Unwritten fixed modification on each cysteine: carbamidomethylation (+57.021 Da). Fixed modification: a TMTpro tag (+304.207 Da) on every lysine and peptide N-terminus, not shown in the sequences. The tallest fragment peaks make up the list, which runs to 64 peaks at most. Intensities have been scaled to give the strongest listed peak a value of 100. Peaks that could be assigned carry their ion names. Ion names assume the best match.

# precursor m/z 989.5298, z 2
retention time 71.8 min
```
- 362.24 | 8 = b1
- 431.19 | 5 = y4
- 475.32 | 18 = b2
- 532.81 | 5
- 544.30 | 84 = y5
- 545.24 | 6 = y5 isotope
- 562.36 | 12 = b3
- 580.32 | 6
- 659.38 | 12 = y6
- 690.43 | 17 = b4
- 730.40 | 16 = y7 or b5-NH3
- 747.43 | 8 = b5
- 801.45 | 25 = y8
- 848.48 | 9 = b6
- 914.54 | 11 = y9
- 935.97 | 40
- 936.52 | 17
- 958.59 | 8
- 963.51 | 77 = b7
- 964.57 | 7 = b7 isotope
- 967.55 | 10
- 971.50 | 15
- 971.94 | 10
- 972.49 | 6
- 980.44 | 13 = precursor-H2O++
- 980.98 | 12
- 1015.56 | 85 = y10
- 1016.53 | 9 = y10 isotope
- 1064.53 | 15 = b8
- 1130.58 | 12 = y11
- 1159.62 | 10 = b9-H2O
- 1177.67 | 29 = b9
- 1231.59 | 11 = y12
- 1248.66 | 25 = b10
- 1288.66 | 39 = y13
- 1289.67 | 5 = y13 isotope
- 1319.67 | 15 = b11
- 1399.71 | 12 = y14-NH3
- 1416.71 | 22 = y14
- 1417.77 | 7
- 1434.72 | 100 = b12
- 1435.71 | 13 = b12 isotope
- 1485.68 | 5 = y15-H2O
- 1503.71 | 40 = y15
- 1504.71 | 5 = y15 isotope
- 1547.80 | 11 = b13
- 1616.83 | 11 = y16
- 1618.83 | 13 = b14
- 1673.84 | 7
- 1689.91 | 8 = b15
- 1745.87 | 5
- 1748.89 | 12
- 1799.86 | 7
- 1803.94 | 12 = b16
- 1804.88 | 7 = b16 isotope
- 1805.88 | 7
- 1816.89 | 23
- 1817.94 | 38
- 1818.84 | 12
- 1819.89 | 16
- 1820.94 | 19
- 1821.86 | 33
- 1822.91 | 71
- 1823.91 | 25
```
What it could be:
1. GLSQGTDTIAADLAANR, very strong
Modified residues: only the fixed ones; Chemical formula: C76[13C]7H141N23[15N]2O30; Theoretical neutral mass: 1977.0452 Da; Precursor error: -0.1 ppm; Intensity explained: 67%; Bond coverage: 16 of 16; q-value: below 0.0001; Protein: 5-methyltetrahydropteroyltriglutamate--homocysteine methyltransferase (metE, A0A291QLD3); Location: 374-390; Order not shown by the fragments: none

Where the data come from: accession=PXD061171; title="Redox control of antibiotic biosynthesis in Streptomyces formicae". The biological source of the sample is Streptomyces formicae. Recorded for this sample: material: whole-cell biomass; medium: SFM agar; time: 5 days growth. Digestion: trypsin. Data were collected with CID fragmentation on Orbitrap Eclipse. MS2 resolution: low (0.5 m/z tolerance).